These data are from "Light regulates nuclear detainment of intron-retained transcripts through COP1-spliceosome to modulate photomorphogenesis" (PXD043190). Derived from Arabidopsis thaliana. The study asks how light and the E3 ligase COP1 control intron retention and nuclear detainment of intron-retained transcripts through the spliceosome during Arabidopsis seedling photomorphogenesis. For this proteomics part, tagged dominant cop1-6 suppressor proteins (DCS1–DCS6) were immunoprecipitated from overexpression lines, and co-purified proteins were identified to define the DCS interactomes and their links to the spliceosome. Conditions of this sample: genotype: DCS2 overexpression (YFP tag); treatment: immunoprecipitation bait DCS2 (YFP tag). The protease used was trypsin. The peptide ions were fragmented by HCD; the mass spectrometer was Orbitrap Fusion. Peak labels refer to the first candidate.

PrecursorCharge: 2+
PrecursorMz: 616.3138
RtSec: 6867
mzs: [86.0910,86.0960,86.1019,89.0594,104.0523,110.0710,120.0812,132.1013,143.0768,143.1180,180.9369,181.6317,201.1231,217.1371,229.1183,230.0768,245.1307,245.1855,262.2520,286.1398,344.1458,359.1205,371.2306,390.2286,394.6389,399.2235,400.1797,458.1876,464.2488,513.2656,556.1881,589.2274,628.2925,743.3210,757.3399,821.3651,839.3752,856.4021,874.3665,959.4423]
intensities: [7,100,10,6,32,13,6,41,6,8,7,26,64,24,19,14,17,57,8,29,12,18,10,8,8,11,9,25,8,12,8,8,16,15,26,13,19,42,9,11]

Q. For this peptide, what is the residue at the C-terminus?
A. L/I (leucine or isoleucine).

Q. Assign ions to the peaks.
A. 132.1013 -> y1 +L | 245.1855 -> y2 +L | 229.1183 -> b2 +DL | 286.1398 -> b3 +G | 399.2235 -> b4 +I | 513.2656 -> b5 +N | 628.2925 -> b6 +D | 757.3399 -> b7 +E | 856.4021 -> b8 +V | 839.3752 -> b8-NH3 | 201.1231 -> a2 | 371.2306 -> a4 | 217.1371 -> internal ML-CO | 230.0768 -> internal ND | 245.1307 -> internal ML | 344.1458 -> internal DEV | 359.1205 -> internal NDE | 400.1797 -> internal GIND | 458.1876 -> internal NDEV | 86.0960 -> immonium L/I | 104.0523 -> immonium M

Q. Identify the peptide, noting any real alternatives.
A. DLGINDEVMLL
Est. probability: 0.99

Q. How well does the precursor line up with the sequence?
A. The m/z should be 616.3156 in theory, so the error is -2.9 ppm.

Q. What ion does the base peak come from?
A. m/z 86.0960 represents immonium L/I, namely the immonium ion of leucine or isoleucine.

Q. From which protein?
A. Peroxiredoxin-2E, chloroplastic (PRXIIE, Q949U7), residues 161 to 171.

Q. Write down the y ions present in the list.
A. y1 and y2.